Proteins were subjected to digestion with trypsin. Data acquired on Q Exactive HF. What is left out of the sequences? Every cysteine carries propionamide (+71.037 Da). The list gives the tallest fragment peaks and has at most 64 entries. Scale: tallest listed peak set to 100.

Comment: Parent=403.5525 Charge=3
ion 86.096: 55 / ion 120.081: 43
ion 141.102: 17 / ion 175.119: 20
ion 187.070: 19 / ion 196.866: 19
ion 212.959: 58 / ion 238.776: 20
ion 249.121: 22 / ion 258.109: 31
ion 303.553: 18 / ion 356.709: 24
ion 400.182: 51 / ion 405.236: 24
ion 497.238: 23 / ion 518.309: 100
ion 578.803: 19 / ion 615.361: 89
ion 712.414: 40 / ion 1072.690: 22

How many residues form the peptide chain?
It has 12 residues.

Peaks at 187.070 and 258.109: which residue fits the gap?
That is a gap of 71.039, so it matches alanine (A) (residue mass 71.037).

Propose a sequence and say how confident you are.
ADAAAPPPPFVR - confident

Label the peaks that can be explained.
120.081 = imm F, 175.119 = y1, 187.070 = b2, 258.109 = b3, 356.709 = y6^2, 400.182 = b5, 405.236 = y7^2, 497.238 = b6, 518.309 = y4, 615.361 = y5, 712.414 = y6

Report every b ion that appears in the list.
b2, b3, b5 and b6.

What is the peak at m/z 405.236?
That peak, m/z 405.236, is y7^2: the last 7 residues (PPPPFVR), charge 2+.